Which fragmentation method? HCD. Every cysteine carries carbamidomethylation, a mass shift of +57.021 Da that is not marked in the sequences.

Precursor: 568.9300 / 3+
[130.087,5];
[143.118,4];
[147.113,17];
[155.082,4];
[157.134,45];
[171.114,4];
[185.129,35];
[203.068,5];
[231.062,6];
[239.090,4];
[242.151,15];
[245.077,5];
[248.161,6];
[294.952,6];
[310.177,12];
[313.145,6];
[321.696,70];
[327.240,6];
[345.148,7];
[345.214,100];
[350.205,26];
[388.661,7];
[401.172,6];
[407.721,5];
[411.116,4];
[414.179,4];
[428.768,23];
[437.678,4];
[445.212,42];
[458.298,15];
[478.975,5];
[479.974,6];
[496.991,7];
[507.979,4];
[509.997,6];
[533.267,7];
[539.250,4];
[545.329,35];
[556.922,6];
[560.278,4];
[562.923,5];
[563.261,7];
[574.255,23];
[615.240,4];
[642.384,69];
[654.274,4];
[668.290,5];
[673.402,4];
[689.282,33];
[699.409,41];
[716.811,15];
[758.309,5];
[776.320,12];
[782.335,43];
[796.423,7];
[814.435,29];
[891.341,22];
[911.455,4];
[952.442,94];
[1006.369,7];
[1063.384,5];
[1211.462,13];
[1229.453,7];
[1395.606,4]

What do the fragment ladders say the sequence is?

Since the precursor at m/z 568.9300 has charge 3+, its neutral mass is 1703.768 Da.

Reading from the C-terminal end, the y series starts at water plus a proton (19.018):
y1 147.113: +128.095 = K
y2 248.161: +101.048 = T
y3 345.214: +97.053 = P
y4 458.298: +113.084 = L/I
y5 545.329: +87.031 = S
y6 642.384: +97.055 = P
y7 699.409: +57.025 = G
y8 814.435: +115.026 = D
From the last y ion to the whole peptide (MH+): 890.34 = an open gap

b series from the N-terminal end, starting value H+ (1.007):
b? 445.212: +444.205 = an open gap
b? 574.255: +129.043 = E
b? 689.282: +115.027 = D
b? 776.320: +87.038 = S
b? 891.341: +115.021 = D
b? 1006.369: +115.028 = D
b? 1063.384: +57.015 = G

Together the steps give <gap 444.205>EDSDDGPSLPTK, with each open stretch written as its mass. Each L may be isoleucine.

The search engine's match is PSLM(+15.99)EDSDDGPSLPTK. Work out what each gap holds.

Gap 444.205 -> PSLM(+15.99) (444.204)
Peptide mass: 1703.756 Da (calculated).

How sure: 90%
Fragment annotation: {"130.087": "y1-NH3", "147.113": "y1", "155.082": "int. GP", "203.068": "int. DS", "231.062": "int. DD", "245.077": "int. ED", "248.161": "y2", "321.696": "y6²⁺", "345.214": "y3", "350.205": "y7²⁺", "407.721": "y8²⁺", "445.212": "b4", "458.298": "y4", "545.329": "y5", "562.923": "p-H2O³⁺", "563.261": "p-H2O³⁺+i", "574.255": "b5", "642.384": "y6", "689.282": "b6", "699.409": "y7", "758.309": "b7-H2O", "776.320": "b7", "796.423": "y8-H2O", "814.435": "y8", "891.341": "b8", "911.455": "y9-H2O", "1006.369": "b9", "1063.384": "b10"}